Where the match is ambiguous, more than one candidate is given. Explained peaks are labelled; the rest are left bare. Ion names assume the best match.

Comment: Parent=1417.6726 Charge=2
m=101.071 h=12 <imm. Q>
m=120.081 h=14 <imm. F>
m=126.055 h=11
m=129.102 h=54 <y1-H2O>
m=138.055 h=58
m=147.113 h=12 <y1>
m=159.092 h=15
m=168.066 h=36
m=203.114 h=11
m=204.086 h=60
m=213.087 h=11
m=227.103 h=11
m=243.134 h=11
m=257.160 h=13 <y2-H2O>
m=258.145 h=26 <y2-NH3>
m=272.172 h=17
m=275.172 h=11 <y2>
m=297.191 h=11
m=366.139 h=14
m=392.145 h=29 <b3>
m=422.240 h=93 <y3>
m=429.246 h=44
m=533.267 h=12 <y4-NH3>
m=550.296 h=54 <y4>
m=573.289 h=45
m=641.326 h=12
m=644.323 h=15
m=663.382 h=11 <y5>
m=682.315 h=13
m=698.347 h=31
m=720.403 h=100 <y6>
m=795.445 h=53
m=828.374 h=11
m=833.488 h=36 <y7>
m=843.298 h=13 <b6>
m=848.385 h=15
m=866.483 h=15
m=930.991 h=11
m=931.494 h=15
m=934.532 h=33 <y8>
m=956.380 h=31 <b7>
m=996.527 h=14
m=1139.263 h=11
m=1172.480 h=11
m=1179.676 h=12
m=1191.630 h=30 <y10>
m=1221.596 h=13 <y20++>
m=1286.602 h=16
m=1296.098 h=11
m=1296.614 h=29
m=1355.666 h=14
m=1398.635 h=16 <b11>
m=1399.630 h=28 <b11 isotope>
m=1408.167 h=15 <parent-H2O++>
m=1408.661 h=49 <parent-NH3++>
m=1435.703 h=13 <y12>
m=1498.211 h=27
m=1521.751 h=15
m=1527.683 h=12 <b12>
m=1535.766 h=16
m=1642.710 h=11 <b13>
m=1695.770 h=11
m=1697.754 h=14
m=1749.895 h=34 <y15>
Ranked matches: {"DFEYC[Carbamidomethyl]QLQSKVEDEQTLGLQFQK as its M+1 isotope": "very likely"}
Modified residues: carbamidomethylation on C5
Formula: C124H189N31O43S
Calculated mass: 2832.3276 Da
Share of listed intensity explained: 51%
Protein match: Myosin-3 (MYH3, P11055)
Taxon: Homo sapiens
Residues the ladder does not order: D1-E3, Y4-Q6, S9-V11, E14-Q15

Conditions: This sample is of Homo sapiens origin. Experimental condition: method: strong cation exchange fractionation; extract: strong cation exchange peptide fraction; fraction: SCX fraction 4. For digestion, trypsin was used. Fragmented by HCD.